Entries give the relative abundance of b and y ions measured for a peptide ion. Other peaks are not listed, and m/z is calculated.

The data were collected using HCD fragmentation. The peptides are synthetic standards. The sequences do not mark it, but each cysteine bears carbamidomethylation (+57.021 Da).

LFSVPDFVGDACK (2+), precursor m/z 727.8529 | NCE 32
[147.113] 0.030 y1
[261.160] 0.360 b2
[307.143] 0.050 y2
[348.192] 0.270 b3
[378.181] 0.090 y3
[493.208] 0.050 y4
[504.726] 0.130 y9^2
[550.229] 0.230 y5
[649.297] 0.100 y6
[796.366] 0.160 y7
[911.393] 0.070 y8
[1008.445] 1.000 y9
[1107.514] 0.040 y10
[1194.546] 0.150 y11

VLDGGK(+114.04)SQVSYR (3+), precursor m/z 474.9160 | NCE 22
[175.119] 0.020 y1
[213.160] 0.190 b2
[328.187] 0.030 b3
[338.182] 0.020 y2
[425.214] 0.170 y3
[442.230] 0.010 b5
[450.233] 0.020 b8^2
[491.259] 0.040 y7^2
[499.767] 0.010 b9^2
[519.770] 0.040 y8^2
[524.283] 0.110 y4
[548.281] 0.140 y9^2
[605.794] 1.000 y10^2
[652.341] 0.040 y5
[662.336] 0.280 y11^2
[684.367] 0.010 b6
[739.373] 0.090 y6
[899.458] 0.020 b8

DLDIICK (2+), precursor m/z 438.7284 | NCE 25
[147.113] 0.030 y1
[229.118] 0.280 b2
[307.143] 0.250 y2
[344.145] 0.170 b3
[381.215] 0.020 y6^2
[420.228] 0.250 y3
[457.229] 0.020 b4
[533.312] 0.190 y4
[648.339] 1.000 y5

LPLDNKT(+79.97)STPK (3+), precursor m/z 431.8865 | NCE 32
[147.113] 0.500 y1
[211.144] 0.350 b2
[244.166] 1.000 y2
[345.213] 0.090 y3
[428.202] 0.090 y7^2
[432.245] 0.570 y4
[590.784] 0.140 y10^2
[970.424] 0.120 y8

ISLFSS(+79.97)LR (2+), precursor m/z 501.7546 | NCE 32
[175.119] 0.290 y1
[201.123] 1.000 b2
[288.203] 0.420 y2
[314.207] 0.060 b3
[345.155] 0.070 y5^2
[401.697] 0.080 y6^2
[455.201] 0.080 y3
[542.233] 0.290 y4
[689.302] 0.800 y5
[802.386] 0.490 y6
[889.418] 0.830 y7

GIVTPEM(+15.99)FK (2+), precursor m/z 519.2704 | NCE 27
[147.113] 0.020 y1
[171.113] 0.380 b2
[270.181] 0.250 b3
[294.181] 0.020 y2
[334.160] 0.300 y5^2
[371.229] 0.170 b4
[384.683] 0.100 y6^2
[441.217] 0.050 y3
[570.259] 0.050 y4
[667.312] 1.000 y5
[768.360] 0.720 y6
[867.428] 0.470 y7

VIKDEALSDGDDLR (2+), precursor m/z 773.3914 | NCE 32
[175.119] 0.230 y1
[213.160] 0.150 b2
[288.203] 1.000 y2
[403.230] 0.120 y3
[456.282] 0.200 b4
[575.278] 0.390 y5
[585.324] 0.090 b5
[656.361] 0.100 b6
[667.315] 0.990 y12^2
[723.857] 0.110 y13^2
[777.337] 0.640 y7
[890.421] 0.460 y8
[961.458] 0.410 y9
[1090.501] 0.480 y10
[1205.528] 0.870 y11
[1333.623] 0.420 y12

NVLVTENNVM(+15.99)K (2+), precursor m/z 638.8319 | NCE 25
[147.113] 0.050 y1
[214.119] 0.890 b2
[294.148] 0.090 y2
[327.203] 0.820 b3
[393.217] 0.020 y3
[426.200] 0.040 y7^2
[426.271] 0.190 b4
[475.734] 0.020 y8^2
[507.260] 0.030 y4
[527.319] 0.040 b5
[532.276] 0.140 y9^2
[581.810] 0.010 y10^2
[621.302] 0.130 y5
[750.345] 0.170 y6
[770.404] 0.010 b7
[851.393] 1.000 y7
[950.461] 0.780 y8
[983.516] 0.020 b9
[1063.545] 0.860 y9
[1130.551] 0.020 b10

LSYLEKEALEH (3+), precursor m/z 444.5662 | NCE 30
[156.077] 1.000 y1
[201.123] 0.240 b2
[285.119] 0.180 y2
[363.693] 0.090 y6^2
[364.187] 0.190 b3
[398.203] 0.110 y3
[428.214] 0.100 y7^2
[469.241] 0.160 y4
[484.756] 0.450 y8^2
[524.290] 0.080 b9^2
[566.288] 0.460 y9^2
[588.811] 0.080 b10^2
[598.283] 0.220 y5
[606.313] 0.020 b5
[609.804] 0.760 y10^2
[726.378] 0.240 y6
[855.421] 0.250 y7
[934.488] 0.040 b8
[968.505] 0.130 y8